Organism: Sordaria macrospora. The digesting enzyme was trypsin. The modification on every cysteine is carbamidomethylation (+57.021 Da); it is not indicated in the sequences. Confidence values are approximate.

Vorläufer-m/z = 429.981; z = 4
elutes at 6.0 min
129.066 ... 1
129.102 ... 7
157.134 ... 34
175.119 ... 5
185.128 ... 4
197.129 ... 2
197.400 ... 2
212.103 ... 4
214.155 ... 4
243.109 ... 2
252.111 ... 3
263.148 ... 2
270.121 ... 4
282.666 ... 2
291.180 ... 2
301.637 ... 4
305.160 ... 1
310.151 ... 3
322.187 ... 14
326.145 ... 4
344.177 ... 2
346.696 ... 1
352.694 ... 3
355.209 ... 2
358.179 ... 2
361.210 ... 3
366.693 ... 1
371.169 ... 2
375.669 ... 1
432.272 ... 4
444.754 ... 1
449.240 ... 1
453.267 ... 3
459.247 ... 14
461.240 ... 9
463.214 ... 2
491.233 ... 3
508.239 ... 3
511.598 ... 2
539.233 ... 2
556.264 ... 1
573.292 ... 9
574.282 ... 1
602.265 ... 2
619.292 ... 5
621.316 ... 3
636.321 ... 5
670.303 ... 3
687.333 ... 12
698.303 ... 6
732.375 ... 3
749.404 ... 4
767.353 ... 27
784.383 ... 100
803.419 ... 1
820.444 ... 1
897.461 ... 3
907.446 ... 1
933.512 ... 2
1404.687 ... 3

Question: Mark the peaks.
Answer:
a2 157.134
y1 175.119
b2 185.128
internal PN 212.103
internal NQ 243.109
internal HN 252.111
b5++ 282.666
y2-NH3 305.160
y2 322.187
internal PNN 326.145
b6++ 346.696
internal NQQ 371.169
b4-H2O 432.272
y7++ 449.240
y3 459.247
y12+++ 511.598
y4-NH3 556.264
y4 573.292
b11-NH3++ 621.316
y5-NH3 670.303
y5 687.333
y6-NH3 767.353
y6 784.383
b7-NH3 803.419
b7 820.444
y7 897.461
y11 1404.687

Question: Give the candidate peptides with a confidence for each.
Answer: AIKHNQQIPNNHFR (0.99)